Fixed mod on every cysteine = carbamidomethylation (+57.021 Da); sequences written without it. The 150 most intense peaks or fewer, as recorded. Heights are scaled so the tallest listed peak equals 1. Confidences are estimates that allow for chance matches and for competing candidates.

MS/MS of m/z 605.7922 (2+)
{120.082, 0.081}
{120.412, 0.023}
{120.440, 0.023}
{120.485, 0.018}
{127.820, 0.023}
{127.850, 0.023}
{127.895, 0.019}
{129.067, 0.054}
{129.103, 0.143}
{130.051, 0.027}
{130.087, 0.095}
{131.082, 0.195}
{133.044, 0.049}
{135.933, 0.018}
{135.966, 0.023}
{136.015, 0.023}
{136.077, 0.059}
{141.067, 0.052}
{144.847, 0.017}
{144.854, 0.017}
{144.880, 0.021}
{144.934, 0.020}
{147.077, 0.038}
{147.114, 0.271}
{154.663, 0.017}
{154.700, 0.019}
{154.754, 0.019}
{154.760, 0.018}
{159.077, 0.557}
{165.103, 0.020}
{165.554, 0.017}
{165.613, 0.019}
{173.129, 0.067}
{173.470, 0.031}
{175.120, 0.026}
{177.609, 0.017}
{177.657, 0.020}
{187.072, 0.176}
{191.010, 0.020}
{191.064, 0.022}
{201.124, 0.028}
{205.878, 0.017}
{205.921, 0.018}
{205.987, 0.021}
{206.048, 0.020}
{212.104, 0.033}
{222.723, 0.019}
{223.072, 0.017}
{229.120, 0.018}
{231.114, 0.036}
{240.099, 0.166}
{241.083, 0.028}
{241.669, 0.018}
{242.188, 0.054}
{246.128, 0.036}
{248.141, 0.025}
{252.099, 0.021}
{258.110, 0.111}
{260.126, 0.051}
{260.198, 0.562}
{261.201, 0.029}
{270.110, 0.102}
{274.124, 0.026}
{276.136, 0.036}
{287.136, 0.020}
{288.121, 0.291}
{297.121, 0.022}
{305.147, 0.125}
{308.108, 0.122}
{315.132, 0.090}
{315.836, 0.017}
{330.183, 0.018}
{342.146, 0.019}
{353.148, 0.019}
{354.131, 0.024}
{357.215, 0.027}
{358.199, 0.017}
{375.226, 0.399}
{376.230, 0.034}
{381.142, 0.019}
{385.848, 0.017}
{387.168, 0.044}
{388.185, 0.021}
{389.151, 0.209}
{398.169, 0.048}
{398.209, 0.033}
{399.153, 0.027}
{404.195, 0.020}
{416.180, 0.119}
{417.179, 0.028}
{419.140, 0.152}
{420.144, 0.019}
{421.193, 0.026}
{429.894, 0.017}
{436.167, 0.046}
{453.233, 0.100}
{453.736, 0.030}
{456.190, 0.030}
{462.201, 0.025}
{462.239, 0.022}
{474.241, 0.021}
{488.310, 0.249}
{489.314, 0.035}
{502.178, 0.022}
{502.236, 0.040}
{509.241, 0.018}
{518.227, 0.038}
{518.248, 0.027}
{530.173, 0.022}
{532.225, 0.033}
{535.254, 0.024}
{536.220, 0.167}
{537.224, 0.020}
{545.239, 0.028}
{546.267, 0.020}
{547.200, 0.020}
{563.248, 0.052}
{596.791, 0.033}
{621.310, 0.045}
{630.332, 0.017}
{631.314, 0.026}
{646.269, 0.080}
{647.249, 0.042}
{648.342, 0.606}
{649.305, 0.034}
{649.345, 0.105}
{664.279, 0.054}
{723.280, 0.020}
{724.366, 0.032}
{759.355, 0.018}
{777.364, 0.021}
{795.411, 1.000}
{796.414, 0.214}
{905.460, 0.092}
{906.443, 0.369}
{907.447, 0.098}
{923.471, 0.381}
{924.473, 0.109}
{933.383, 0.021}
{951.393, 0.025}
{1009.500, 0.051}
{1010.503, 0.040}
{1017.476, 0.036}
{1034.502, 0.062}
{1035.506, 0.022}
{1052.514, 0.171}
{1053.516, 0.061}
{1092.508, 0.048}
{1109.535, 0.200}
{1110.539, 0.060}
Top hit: TGEQFCIDLK (firm)
Modifications: only the fixed ones
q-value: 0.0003
From protein: Large ribosomal subunit protein bL21 (rplU, Q1PY03)
Residues: 16-25
Organism: Kuenenia stuttgartiensis
Precursor neutral mass: 1209.570 Da
Residues whose order the peaks leave open: none
Ions assigned:
- y1, 147.11
- y2, 260.20
- y3, 375.23
- y4, 488.31
- y5, 648.34
- y6, 795.41
- y6 2+, 398.21
- y7, 923.47
- y7 2+, 462.24
- y8, 1052.51
- y9, 1109.54
- b2, 159.08
- b3, 288.12
- b4, 416.18
- b5, 563.25
- b6, 723.28
- b8, 951.39
- y1-H2O, 129.10
- y1-NH3, 130.09
- y2-H2O, 242.19
- y3-H2O, 357.22
- y3-NH3, 358.20
- y5-H2O, 630.33
- y5-NH3, 631.31
- y7-H2O, 905.46
- y7-NH3, 906.44
- y7-H2O 2+, 453.23
- y8-H2O, 1034.50
- y8-NH3 2+, 518.25
- y9-NH3, 1092.51
- y9-H2O 2+, 546.27
- b2-H2O, 141.07
- b3-H2O, 270.11
- b4-H2O, 398.17
- b4-NH3, 399.15
- b5-H2O, 545.24
- b8-H2O, 933.38
- a2, 131.08
- a3, 260.13
- a4, 388.19
- a5, 535.25
- precursor-H2O 2+, 596.79
- internal-GE, 187.07
- internal-ID-CO, 201.12
- internal-ID, 229.12
- internal-EQ-H2O, 240.10
- internal-CI-CO, 246.13
- internal-QF-CO, 248.14
- internal-EQ, 258.11
- internal-CI, 274.12
- internal-QF, 276.14
- internal-GEQ-H2O, 297.12
- internal-FC, 308.11
- internal-GEQ, 315.13
- internal-CID, 389.15
- internal-FCI, 421.19
- internal-QFC, 436.17
- internal-GEQF, 462.20
- internal-CIDL, 502.24
- internal-FCID, 536.22
- imm(F), 120.08
- imm(C(cam)), 133.04
- y2 M+1, 261.20
- y3 M+1, 376.23
- b4 M+1, 417.18
- y7-H2O 2+ M+1, 453.74
- y4 M+1, 489.31
- internal-FCID M+1, 537.22
- y5 M+1, 649.35
- y6 M+1, 796.41
- y7-NH3 M+1, 907.45
- y7 M+1, 924.47
- y8-H2O M+1, 1035.51
- y8 M+1, 1053.52
- y9 M+1, 1110.54

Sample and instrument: Sample origin: Candidatus Kuenenia stuttgartensis. Sample details: run type: fraction series; strain: CSTR1; material: cell extract; extract: size exclusion fraction F3 (0.5 mL); fraction: F3. Proteins were digested with trypsin. MS instrument: Orbitrap Fusion | fragmentation: HCD.